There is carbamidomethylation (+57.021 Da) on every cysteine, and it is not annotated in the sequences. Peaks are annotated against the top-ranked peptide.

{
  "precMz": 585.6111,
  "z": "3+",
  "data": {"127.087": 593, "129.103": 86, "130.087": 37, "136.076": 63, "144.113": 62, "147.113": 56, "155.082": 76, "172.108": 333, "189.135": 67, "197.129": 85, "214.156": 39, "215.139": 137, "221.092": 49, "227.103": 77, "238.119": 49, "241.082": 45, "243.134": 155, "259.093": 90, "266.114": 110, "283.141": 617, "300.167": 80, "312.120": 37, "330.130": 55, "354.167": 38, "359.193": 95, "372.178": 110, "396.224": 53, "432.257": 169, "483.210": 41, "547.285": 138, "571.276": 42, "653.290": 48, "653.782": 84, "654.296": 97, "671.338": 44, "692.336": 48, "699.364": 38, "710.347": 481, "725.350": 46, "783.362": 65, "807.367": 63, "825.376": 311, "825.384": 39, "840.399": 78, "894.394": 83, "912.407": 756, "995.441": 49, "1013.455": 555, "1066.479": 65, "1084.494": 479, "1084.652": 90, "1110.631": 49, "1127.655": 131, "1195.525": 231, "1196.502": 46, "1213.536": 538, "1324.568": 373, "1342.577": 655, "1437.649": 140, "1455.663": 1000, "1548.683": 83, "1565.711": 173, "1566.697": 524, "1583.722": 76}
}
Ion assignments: 147.113: y_1; 432.257: y_3; 547.285: y_4; 710.347: y_5; 825.376: y_6; 912.407: y_7; 1013.455: y_8; 1084.494: y_9; 1213.536: y_10; 1342.577: y_11; 1455.663: y_12; 1583.722: y_13; 172.108: b_1; 300.167: b_2; 671.338: b_5; 129.103: y_1-H2O; 130.087: y_1-NH3; 692.336: y_5-H2O; 807.367: y_6-H2O; 894.394: y_7-H2O; 995.441: y_8-H2O; 1066.479: y_9-H2O; 1195.525: y_10-H2O; 1196.502: y_10-NH3; 1324.568: y_11-H2O; 1437.649: y_12-H2O; 1565.711: y_13-H2O; 1566.697: y_13-NH3; 783.362: y_13-H2O++; 283.141: b_2-NH3; 396.224: b_3-NH3; 725.350: b_6-NH3; 653.290: b_11-H2O++; 653.782: b_11-NH3++; 144.113: a_1; 215.139: internal-IE-CO; 241.082: internal-EE-H2O; 243.134: internal-IE; 259.093: internal-EE; 312.120: internal-EEA-H2O; 330.130: internal-EEA; 354.167: internal-IEE-H2O; 372.178: internal-IEE; 136.076: immonium Y
Sequence: (carb)-KQIEEATSDYDREK
Posterior probability: 0.70
Next best: K(carb)QIEEATSDYDREK, probability 0.20
The site of the modification is ambiguous.
Measured neutral mass: 1753.811 Da

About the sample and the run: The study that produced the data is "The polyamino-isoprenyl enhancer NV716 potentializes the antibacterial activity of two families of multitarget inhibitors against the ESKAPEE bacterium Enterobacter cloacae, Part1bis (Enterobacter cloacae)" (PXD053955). The biological source of the sample is Enterobacter cloacae. Sample conditions: strain: ATCC 23355; material: cell lysate; extract: streptavidin enrichment of click-labelled proteins. The protein sample was treated with trypsin for digestion. Source instrument: Q Exactive Plus. Multiply charged fragments may be listed at their singly charged m/z, since the data were charge-deconvoluted.